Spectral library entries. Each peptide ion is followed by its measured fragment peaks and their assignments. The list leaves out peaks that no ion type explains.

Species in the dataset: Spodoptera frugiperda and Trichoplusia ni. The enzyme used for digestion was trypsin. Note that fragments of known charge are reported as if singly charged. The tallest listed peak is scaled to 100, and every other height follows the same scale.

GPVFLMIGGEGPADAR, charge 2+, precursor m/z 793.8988
120.081 -> 4 [F immonium]; 127.087 -> 9 [a2]; 155.081 -> 26 [b2]; 169.134 -> 30 [int(PV-CO)]
175.120 -> 7 [y1]; 197.129 -> 20 [int(PV)]; 226.155 -> 16 [a3]; 246.156 -> 73 [y2]
254.151 -> 28 [b3]; 261.161 -> 15 [int(FL)]; 373.224 -> 9 [a4]; 401.222 -> 7 [b4]
486.307 -> 9 [a5]; 512.247 -> 5 [y5-NH3]; 514.309 -> 5 [b5]; 586.288 -> 23 [y6]
772.359 -> 19 [y8]; 785.388 -> 5 [precursor-NH3++]; 829.380 -> 100 [y9]; 942.465 -> 55 [y10]
1073.496 -> 59 [y11]; 1186.603 -> 39 [y12]; 1333.658 -> 26 [y13]
Confidence in the match: 90%

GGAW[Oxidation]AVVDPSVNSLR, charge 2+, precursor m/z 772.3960
175.120 -> 8 [y1]; 186.087 -> 7 [b3]; 388.163 -> 9 [b4]; 459.200 -> 10 [b5]
887.460 -> 34 [y8]; 986.531 -> 100 [y9]; 1085.601 -> 61 [y10]; 1156.627 -> 14 [y11]
Confidence in the match: 90%